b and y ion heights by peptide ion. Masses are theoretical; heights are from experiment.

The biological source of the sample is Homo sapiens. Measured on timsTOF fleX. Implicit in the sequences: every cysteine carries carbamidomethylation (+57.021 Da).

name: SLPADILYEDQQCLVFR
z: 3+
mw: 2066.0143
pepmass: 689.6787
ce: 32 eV
mz: [822.429,933.956,950.488,1065.515,1194.557]
ab: [6533,10000,2245,7961,2041]
ann: ["y6","y15++","y7","y8","y9"]

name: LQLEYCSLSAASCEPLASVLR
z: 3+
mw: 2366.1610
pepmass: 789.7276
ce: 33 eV
mz: [807.371,884.520,894.403,942.453,1006.974,1007.487,1044.551,1063.516,1094.519,1131.583]
ab: [3730,1791,3582,10000,7759,3135,4031,9702,8804,7461]
ann: ["b6","y8","b7","y17++","y18++","b8","y9","y19++","b9","y10"]

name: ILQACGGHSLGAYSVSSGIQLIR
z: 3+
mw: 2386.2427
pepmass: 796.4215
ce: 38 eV
mz: [873.515,901.481,972.584,981.497,993.989,1017.015,1037.520,1059.616,1081.045,1137.587,1165.578,1222.679]
ab: [5288,10000,6431,6714,6431,7144,5713,6001,8428,5142,3142,2856]
ann: ["y8","y18++","y9","y19++","b20++","y20++","b10","y10","y21++","y22++","b12","y11"]

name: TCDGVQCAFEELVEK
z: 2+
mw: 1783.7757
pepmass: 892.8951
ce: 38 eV
mz: [892.329,893.461,964.499,1039.397,1124.529,1252.588]
ab: [7168,2834,10000,4834,4834,7334]
ann: ["b8","y7","y8","b9","y9","y10"]

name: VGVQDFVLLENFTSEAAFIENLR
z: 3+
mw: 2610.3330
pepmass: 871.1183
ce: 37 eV
mz: [646.320,791.441,858.472,862.478,933.515,933.983,971.556,1062.558,1100.599,1149.590,1214.642]
ab: [5054,4949,1031,4331,10000,3298,6187,4226,3093,5054,1340]
ann: ["b6","y6","b8","y7","y8","y16++","b9","y9","b10","y10","b11"]

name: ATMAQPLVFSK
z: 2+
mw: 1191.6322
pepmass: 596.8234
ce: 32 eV
mz: [503.228,889.514,1020.555,1046.534,1121.602]
ab: [3132,4819,10000,3132,2771]
ann: ["b5","y8","y9","b10","y10"]

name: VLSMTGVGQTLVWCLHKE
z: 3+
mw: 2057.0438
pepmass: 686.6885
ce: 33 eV
mz: [686.329,872.408,879.937,923.453,971.477,974.498,979.995,1087.582,1185.609,1186.650]
ab: [5493,1538,6704,5493,4944,7583,10000,2637,1099,1208]
ann: ["y5","y6","y15++","y16++","y7","b10","y17++","b11","y9","b12"]